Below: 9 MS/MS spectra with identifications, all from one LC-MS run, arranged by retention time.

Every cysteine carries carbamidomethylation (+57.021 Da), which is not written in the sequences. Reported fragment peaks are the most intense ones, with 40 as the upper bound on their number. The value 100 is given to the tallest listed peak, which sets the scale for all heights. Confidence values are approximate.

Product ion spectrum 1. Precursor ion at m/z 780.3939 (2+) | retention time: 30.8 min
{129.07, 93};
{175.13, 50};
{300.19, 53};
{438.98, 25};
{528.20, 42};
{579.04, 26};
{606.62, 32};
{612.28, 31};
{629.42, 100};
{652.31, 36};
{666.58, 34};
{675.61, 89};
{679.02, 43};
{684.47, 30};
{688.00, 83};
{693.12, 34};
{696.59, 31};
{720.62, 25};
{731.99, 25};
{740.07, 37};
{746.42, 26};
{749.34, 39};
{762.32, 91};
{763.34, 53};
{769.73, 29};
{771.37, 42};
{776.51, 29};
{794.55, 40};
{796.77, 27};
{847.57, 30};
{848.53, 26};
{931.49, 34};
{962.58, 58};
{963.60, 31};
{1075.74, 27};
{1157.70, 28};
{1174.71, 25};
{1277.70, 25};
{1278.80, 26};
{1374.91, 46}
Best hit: GKPSDLDAFPQQTR, probability 99%
Mods: none | Monoisotopic mass: 1558.7740 Da
Fragment matches: 175.13 (y1+), 629.42 (y5+), 776.51 (y6+), 847.57 (y7+), 962.58 (y8+), 1075.74 (y9+), 1277.70 (y11+), 1374.91 (y12+), 688.00 (y12++), 931.49 (b9+), 579.04 (b11++), 684.47 (b13-H2O++), 771.37 (prec-H2O++), 963.60 (y8+ M+1)

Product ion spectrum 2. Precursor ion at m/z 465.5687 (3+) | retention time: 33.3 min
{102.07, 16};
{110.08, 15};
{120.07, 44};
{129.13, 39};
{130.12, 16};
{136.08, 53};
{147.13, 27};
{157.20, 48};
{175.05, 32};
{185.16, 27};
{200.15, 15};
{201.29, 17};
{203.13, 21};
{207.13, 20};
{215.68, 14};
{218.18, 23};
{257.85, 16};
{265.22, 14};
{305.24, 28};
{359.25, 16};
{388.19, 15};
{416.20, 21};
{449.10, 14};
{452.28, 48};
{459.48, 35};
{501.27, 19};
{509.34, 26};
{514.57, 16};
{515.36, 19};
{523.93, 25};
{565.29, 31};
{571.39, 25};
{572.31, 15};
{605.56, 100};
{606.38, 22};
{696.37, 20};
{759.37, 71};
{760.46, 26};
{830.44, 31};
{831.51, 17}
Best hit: SDRVEGDALFSAK, probability 99%
Mods: none | Monoisotopic mass: 1393.6838 Da
Fragment matches: 147.13 (y1+), 218.18 (y2+), 305.24 (y3+), 452.28 (y4+), 565.29 (y5+), 203.13 (b2+), 359.25 (b3+), 759.37 (b7+), 830.44 (b8+), 129.13 (y1-H2O+), 200.15 (y2-H2O+), 185.16 (b2-H2O+), 175.05 (a2+), 120.07 (immonium F), 760.46 (b7+ M+1), 831.51 (b8+ M+1)

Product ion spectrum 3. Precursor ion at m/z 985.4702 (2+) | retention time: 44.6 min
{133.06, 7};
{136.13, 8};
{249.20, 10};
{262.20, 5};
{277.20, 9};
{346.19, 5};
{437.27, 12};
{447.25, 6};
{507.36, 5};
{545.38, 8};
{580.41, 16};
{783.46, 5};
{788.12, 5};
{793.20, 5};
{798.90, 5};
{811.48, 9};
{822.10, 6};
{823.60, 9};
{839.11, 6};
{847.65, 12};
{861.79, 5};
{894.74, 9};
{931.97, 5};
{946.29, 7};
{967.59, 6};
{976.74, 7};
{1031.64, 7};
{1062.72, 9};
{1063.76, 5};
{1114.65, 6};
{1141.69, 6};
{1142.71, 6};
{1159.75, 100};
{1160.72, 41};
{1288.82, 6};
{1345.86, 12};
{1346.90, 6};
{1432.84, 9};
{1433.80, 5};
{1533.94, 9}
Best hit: YLCTSGEPPAAYDRLEK, probability 99%
Mods: only the fixed ones | Monoisotopic mass: 1968.9251 Da
Fragment matches: 545.38 (y4+), 823.60 (y6+), 894.74 (y7+), 1062.72 (y9+), 1159.75 (y10+), 580.41 (y10++), 1288.82 (y11+), 1345.86 (y12+), 1432.84 (y13+), 1533.94 (y14+), 847.65 (y15++), 277.20 (b2+), 437.27 (b3+), 811.48 (b7+), 1141.69 (y10-H2O+), 1142.71 (y10-NH3+), 249.20 (a2+), 783.46 (a7+), 976.74 (prec-H2O++), 1063.76 (y9+ M+1), 1160.72 (y10+ M+1), 1346.90 (y12+ M+1), 1433.80 (y13+ M+1)

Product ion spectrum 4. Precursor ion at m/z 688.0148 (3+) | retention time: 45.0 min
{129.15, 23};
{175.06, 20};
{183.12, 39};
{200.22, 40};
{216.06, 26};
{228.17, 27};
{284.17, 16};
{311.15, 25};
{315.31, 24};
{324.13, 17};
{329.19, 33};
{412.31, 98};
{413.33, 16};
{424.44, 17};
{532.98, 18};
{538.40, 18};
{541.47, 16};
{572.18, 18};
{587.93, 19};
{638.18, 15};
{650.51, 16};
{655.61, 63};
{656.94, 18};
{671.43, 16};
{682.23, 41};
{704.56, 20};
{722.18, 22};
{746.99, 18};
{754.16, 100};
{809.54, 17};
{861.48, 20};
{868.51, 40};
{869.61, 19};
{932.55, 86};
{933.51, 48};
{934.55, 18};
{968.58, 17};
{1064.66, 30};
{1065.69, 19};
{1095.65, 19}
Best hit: QVISQPLDNEM(ox)EHIPPAK, probability 90%
Mods: oxidation on M11 | Monoisotopic mass: 2061.0201 Da
Fragment matches: 315.31 (y3+), 412.31 (y4+), 754.16 (y13++), 861.48 (y15++), 228.17 (b2+), 129.15 (y1-H2O+), 538.40 (b5-H2O+), 200.22 (a2+ or y2-H2O+), 682.23 (prec-H2O+++), 413.33 (y4+ M+1)

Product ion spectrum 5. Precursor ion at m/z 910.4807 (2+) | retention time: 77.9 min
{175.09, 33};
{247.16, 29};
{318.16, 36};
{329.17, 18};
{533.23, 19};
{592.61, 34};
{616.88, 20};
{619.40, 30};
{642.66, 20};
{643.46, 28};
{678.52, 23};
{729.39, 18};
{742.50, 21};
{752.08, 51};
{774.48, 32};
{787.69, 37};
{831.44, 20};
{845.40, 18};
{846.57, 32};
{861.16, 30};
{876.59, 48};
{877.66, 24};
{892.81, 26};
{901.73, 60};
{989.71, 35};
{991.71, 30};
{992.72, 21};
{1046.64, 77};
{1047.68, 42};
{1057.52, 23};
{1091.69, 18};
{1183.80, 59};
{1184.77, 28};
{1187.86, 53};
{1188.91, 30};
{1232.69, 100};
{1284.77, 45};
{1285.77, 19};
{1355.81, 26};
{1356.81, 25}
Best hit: VFAFATHGLFSGPAIER, probability 99%
Mods: none | Monoisotopic mass: 1818.9417 Da
Fragment matches: 175.09 (y1+), 642.66 (y6+), 729.39 (y7+), 876.59 (y8+), 989.71 (y9+), 1046.64 (y10+), 1183.80 (y11+), 592.61 (y11++), 1284.77 (y12+), 1355.81 (y13+), 678.52 (y13++), 752.08 (y14++), 787.69 (y15++), 861.16 (y16++), 247.16 (b2+), 318.16 (b3+), 774.48 (b7+), 831.44 (b8+), 1091.69 (b10+), 619.40 (b6-H2O+), 901.73 (prec-H2O++), 877.66 (y8+ M+1), 1047.68 (y10+ M+1), 1184.77 (y11+ M+1), 1285.77 (y12+ M+1), 1356.81 (y13+ M+1)

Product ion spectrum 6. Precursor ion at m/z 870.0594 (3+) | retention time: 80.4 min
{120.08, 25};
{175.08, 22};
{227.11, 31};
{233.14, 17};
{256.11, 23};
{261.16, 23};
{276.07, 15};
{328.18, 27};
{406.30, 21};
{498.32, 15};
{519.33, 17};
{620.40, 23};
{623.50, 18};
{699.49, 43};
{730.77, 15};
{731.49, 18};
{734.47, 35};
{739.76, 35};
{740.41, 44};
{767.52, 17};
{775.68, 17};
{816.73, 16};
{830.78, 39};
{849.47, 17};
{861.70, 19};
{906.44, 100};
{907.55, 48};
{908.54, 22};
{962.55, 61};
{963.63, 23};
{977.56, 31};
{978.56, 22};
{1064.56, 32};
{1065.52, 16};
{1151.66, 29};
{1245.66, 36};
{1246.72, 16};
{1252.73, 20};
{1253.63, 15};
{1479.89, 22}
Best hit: SSVFQAFYEAPETSSAGDNTLCAR, probability 99%
Mods: only the fixed ones | Monoisotopic mass: 2607.1547 Da
Fragment matches: 406.30 (y3+), 519.33 (y4+), 734.47 (y6+), 849.47 (y7+), 906.44 (y8+), 977.56 (y9+), 1064.56 (y10+), 1151.66 (y11+), 1252.73 (y12+), 739.76 (y14++), 775.68 (y15++), 767.52 (b7+), 816.73 (b15++), 175.08 (b2+ or y1+), 620.40 (y5+ or b6+), 120.08 (immonium F), 907.55 (y8+ M+1), 978.56 (y9+ M+1), 1065.52 (y10+ M+1), 1253.63 (y12+ M+1)

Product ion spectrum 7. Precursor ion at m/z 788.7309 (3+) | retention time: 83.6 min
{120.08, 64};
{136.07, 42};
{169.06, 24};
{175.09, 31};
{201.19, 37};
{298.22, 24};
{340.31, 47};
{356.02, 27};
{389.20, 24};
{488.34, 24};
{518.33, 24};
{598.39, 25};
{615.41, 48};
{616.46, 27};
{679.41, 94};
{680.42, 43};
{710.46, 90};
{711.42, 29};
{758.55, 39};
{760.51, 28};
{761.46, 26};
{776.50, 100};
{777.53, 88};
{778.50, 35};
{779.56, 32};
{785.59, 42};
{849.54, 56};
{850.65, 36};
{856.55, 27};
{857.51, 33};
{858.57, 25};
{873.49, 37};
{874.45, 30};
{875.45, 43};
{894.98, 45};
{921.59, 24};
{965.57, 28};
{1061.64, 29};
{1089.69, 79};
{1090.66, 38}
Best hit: DLNGGRLESFPSGNAGIPM(ox)IFR, probability 90%
Mods: oxidation on M19 | Monoisotopic mass: 2363.1692 Da
Fragment matches: 175.09 (y1+), 679.41 (y5+), 340.31 (y5++), 849.54 (y7+), 1089.69 (b10+), 758.55 (b15++), 965.57 (b19++), 201.19 (a2+), 1061.64 (a10+), 120.08 (immonium F), 680.42 (y5+ M+1), 850.65 (y7+ M+1), 1090.66 (b10+ M+1)

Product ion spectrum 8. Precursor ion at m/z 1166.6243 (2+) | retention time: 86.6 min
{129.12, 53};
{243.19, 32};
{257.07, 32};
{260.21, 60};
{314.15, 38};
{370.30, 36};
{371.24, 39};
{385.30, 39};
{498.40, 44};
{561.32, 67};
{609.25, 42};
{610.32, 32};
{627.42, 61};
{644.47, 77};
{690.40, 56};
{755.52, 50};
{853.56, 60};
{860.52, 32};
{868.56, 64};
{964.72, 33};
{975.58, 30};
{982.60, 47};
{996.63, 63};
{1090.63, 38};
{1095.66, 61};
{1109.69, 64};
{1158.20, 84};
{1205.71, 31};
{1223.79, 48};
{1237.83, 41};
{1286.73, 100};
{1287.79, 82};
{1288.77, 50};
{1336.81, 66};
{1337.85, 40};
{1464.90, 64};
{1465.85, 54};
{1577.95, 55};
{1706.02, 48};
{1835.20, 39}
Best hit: KNAALEQLQLQLEYETAELK, probability 99%
Mods: none | Monoisotopic mass: 2331.2322 Da
Fragment matches: 260.21 (y2+), 561.32 (y5+), 690.40 (y6+), 853.56 (y7+), 982.60 (y8+), 1095.66 (y9+), 1223.79 (y10+), 1336.81 (y11+), 1464.90 (y12+), 1577.95 (y13+), 1706.02 (y14+), 1835.20 (y15+), 243.19 (b2+), 314.15 (b3+), 385.30 (b4+), 498.40 (b5+), 627.42 (b6+), 755.52 (b7+), 868.56 (b8+), 996.63 (b9+), 1109.69 (b10+), 1237.83 (b11+), 129.12 (y1-H2O+), 1337.85 (y11+ M+1), 1465.85 (y12+ M+1)

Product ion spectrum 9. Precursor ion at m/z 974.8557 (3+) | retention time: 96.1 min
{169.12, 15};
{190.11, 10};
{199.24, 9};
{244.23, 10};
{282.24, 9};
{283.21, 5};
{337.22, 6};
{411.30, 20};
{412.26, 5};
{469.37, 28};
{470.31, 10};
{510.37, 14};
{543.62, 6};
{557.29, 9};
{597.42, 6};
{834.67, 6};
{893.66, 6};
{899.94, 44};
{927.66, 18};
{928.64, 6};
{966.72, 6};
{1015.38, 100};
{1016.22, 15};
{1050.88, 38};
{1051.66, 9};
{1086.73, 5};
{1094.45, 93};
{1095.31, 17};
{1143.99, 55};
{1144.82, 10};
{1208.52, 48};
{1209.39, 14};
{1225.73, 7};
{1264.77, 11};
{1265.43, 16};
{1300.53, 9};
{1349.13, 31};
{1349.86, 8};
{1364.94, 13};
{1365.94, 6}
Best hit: LIPALEVSAPVSFLVNADRPGSPSAVCR, probability 90%
Mods: only the fixed ones | Monoisotopic mass: 2921.5433 Da
Fragment matches: 1086.73 (y10+), 543.62 (y10++), 966.72 (y18++), 1015.38 (y19++), 1050.88 (y20++), 1094.45 (y21++), 1143.99 (y22++), 1208.52 (y23++), 1264.77 (y24++), 1300.53 (y25++), 1349.13 (y26++), 899.94 (y26+++), 199.24 (a2+)

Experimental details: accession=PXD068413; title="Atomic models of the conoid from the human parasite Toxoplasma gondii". Taxon: Toxoplasma gondii. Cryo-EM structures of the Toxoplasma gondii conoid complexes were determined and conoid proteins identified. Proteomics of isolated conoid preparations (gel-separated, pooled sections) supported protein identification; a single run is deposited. Protease: trypsin. Spectra were acquired on Orbitrap Eclipse. Fragment tolerance: 0.5 m/z.